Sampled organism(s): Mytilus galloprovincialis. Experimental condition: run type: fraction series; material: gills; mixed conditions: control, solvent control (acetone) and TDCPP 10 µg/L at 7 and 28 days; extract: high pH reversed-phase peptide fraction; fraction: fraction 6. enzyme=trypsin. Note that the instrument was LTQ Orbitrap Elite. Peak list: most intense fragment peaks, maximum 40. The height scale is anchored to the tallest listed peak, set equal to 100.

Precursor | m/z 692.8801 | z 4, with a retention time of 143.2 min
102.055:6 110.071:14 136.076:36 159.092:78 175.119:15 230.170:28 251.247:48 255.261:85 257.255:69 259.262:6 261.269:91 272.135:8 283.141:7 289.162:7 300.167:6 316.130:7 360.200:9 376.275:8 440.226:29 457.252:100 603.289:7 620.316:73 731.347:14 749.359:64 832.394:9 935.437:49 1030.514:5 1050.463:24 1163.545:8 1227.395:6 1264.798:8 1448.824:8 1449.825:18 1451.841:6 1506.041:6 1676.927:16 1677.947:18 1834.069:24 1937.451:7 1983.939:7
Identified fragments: {"y1 +R": 175.119, "y2 +N": 289.162, "y3 +A": 360.200, "y4 +P": 457.252, "y5 +Y": 620.316, "y6 +E": 749.359, "y7 +W": 935.437, "y8 +D": 1050.463, "y9 +L": 1163.545, "b10": 1834.069, "y2-NH3": 272.135, "y4-NH3": 440.226, "y5-NH3": 603.289, "y6-H2O": 731.347, "internal-PAN": 283.141, "internal-WE": 316.130, "imm(E)": 102.055, "imm(Y)": 136.076, "imm(W)": 159.092, "intact tag": 230.170}
Best candidate: [TMT6plex]-K[TMT6plex]NK[TMT6plex]FDGLDLDWEYPANR 0.99
Modifications: a TMT 6/10/11-plex tag on the N-terminus, a TMT 6/10/11-plex tag on K1 and a TMT 6/10/11-plex tag on K3 | Chemical formula: C118[13C]12H197N28[15N]3O35 | Share of listed intensity explained: 57% | Bond coverage: 9 of 16 | Protein: Chitinase (MGAL_10B011219, A0A8B6E560) | Position in protein: 392-408 | Order not fixed by the main ion series: K1-D8